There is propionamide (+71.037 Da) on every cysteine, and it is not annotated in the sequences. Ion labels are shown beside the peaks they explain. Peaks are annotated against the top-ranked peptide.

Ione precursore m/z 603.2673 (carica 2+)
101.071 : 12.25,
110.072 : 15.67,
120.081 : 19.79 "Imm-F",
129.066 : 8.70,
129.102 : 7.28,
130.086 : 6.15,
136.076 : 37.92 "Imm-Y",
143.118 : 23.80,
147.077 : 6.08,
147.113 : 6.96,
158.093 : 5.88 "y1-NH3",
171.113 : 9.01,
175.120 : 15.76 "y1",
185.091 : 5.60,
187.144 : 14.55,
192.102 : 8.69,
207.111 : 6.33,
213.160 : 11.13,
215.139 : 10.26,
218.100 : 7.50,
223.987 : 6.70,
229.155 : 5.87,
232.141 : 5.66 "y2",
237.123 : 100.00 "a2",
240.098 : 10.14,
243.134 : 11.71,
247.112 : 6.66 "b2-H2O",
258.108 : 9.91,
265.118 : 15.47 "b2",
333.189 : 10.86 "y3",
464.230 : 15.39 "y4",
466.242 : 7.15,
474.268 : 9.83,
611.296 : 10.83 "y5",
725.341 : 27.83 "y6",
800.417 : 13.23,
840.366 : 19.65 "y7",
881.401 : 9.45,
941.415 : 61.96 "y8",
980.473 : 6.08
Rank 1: TYTDNFMTGR, 99%
Theoretical neutral mass: 1204.5183 Da; Matched intensity: 59%; Bonds covered: 8 of 9; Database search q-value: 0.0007; Precursor neutral mass: 1204.520 Da; Specificity: one end was not made by the enzyme

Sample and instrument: Proteolytic enzyme: trypsin. Instrument of acquisition: Q Exactive.